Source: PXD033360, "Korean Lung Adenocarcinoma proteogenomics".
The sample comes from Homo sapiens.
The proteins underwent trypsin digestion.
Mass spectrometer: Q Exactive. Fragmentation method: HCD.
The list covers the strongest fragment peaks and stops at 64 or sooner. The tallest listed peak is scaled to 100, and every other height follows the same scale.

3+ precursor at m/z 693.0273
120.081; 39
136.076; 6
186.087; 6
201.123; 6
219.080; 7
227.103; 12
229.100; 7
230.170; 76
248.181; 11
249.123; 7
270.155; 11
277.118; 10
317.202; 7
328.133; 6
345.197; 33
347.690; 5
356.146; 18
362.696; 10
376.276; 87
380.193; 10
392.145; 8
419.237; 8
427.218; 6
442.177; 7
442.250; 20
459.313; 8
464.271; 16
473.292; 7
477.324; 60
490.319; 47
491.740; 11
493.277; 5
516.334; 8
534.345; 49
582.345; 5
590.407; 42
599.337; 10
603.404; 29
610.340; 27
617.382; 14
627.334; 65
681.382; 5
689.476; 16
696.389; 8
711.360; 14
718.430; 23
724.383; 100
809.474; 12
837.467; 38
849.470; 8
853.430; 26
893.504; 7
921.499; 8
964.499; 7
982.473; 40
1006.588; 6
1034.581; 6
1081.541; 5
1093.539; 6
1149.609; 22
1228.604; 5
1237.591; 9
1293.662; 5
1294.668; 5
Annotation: 376.276 y1+ | 490.319 y2+ | 603.404 y3+ | 718.430 y4+ | 849.470 y5+ | 964.499 y6+ | 1093.539 y7+ | 345.197 b1+ | 442.250 b2+ | 610.340 b4+ | 724.383 b5+ | 837.467 b6+ | 1228.604 b9+ | 473.292 y2-NH3+ | 317.202 a1+ | 582.345 a4+ | 696.389 a5+ | 809.474 a6+ | 380.193 internal-PPAN | 392.145 internal-FED | 493.277 internal-PPANL | 120.081 Imm-F | 230.170 tag ion
Likeliest peptide: [+229.1629]-DPPANLFEDMDLNK[+229.1629]
Confidence: 99%
PTMs: a TMT 6/10/11-plex tag on the N-terminus and a TMT 6/10/11-plex tag on K14
Elemental formula: C86[13C]8H147N19[15N]2O29S
Calculated monoisotopic mass: 2076.0603 Da
Precursor mass error: -0.1 ppm
Species: Homo sapiens
Residues whose order the peaks leave open: P3-A4